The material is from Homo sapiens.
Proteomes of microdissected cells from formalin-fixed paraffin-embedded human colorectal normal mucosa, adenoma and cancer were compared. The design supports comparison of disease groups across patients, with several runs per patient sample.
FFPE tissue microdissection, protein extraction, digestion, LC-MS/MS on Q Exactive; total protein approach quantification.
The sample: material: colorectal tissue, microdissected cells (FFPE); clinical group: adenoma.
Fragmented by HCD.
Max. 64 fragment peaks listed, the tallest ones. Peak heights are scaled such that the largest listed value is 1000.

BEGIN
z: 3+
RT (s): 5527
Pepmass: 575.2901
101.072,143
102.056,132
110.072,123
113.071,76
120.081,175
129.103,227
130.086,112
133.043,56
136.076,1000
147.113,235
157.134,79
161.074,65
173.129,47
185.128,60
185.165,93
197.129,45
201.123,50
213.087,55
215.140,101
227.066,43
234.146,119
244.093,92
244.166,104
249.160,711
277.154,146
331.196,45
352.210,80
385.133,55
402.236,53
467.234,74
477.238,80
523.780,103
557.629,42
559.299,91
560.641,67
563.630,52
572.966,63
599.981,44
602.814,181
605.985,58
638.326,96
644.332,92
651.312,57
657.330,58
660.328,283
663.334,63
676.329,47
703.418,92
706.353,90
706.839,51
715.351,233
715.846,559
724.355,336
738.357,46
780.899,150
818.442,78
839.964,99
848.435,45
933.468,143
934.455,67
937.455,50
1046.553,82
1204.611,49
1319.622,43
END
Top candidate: YLQDSALDDERLASK [0.99]
Elemental formula: C73H118N20O28
Calculated monoisotopic mass: 1722.8424 Da
Precursor error: +3.5 ppm
Bond coverage: 11 of 14
Measured neutral mass: 1722.848 Da
Ions assigned: 136.076 Imm-Y, 249.160 a2, 715.846 y13-NH3++, 724.355 y13++, 660.328 y12++, 147.113 y1, 715.351 y13-H2O++, 129.103 y1-H2O, 602.814 y11++, 780.899 y14++, 277.154 b2, 933.468 y8, 101.072 Imm-Q, 102.056 Imm-E, 234.146 y2, 130.086 y1-NH3, 523.780 y9++, 244.093 int. QD, 703.418 y6, 559.299 y10++, 1046.553 y9, 352.210 y6++, 157.134 int. AL-CO, 818.442 y7, 467.234 y8++, 185.128 int. AL, 201.123 y4-NH3++, 1204.611 y11